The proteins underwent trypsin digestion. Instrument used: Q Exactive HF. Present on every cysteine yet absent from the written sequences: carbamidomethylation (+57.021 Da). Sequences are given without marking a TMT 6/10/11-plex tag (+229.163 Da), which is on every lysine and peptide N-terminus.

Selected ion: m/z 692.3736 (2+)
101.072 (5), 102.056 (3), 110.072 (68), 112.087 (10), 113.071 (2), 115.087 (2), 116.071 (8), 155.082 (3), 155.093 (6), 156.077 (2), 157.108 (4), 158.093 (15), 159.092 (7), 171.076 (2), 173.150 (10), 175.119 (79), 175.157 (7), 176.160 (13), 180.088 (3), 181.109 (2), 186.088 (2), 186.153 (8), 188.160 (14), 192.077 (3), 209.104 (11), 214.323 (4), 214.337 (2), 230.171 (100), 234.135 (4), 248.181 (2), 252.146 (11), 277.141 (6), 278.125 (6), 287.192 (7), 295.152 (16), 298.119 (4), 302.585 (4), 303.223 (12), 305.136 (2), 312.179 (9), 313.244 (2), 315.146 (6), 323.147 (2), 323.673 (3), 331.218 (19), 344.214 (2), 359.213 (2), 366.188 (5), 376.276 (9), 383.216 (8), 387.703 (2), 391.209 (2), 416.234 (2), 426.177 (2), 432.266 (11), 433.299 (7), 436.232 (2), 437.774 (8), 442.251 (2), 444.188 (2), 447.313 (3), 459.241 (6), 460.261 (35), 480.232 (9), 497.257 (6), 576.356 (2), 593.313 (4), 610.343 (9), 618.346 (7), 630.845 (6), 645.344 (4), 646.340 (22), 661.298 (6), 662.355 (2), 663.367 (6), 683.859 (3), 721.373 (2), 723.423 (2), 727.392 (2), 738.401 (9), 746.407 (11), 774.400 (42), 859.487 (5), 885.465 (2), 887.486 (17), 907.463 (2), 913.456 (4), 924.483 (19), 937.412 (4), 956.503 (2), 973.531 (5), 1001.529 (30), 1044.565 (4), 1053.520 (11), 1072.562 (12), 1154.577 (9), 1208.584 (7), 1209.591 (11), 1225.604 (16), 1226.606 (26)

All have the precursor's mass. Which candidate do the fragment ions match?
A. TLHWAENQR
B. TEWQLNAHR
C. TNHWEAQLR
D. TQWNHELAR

Selected: B, TEWQLNAHR. Matched ions (b and y): 3 for A, 15 for B, 3 for C and 4 for D.

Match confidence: high
Annotated peaks:
- tag ion, 230.171
- y(1), 175.119
- immonium H, 110.072
- b(4), 774.400
- b(2), 460.261
- b(6), 1001.529
- b(3), 646.340
- y(7), 924.483
- b(1), 331.218
- b(5), 887.486
- y(2)-NH3, 295.152
- y(1)-NH3, 158.093
- a(1), 303.223
- b(7), 1072.562
- a(4), 746.407
- internal AH, 209.104
- a(2), 432.266
- y(8), 1053.520
- immonium R-NH3, 112.087
- y(2), 312.179
- y(4)-NH3, 480.232
- y(5), 610.343
- y(6), 738.401
- y(3), 383.216
- a(3), 618.346
- immonium W, 159.092
- internal WQ, 315.146
- y(4), 497.257
- a(6), 973.531
- y(3)-NH3, 366.188
- immonium Q, 101.072
- a(5), 859.487
- y(5)-NH3, 593.313
- y(1)-H2O, 157.108
- a(7), 1044.565
- prec-NH3^2, 683.859
- immonium E, 102.056
- internal AH-CO, 181.109
- y(7)-NH3, 907.463
- internal EWQ, 444.188
- internal EWQ-H2O, 426.177
- y(6)-NH3, 721.373
- internal NAH, 323.147
- internal LNAH, 436.232
- b(2)-H2O, 442.251
- internal NA, 186.088
Probable co-eluting peptide: NDSDFEAK, charge 2, m/z 692.36; its peaks: y(1) 376.276, y(2) 447.313, b(2) 459.241, y(3) 576.356, b(4) 661.298, y(4) 723.423, b(6) 937.412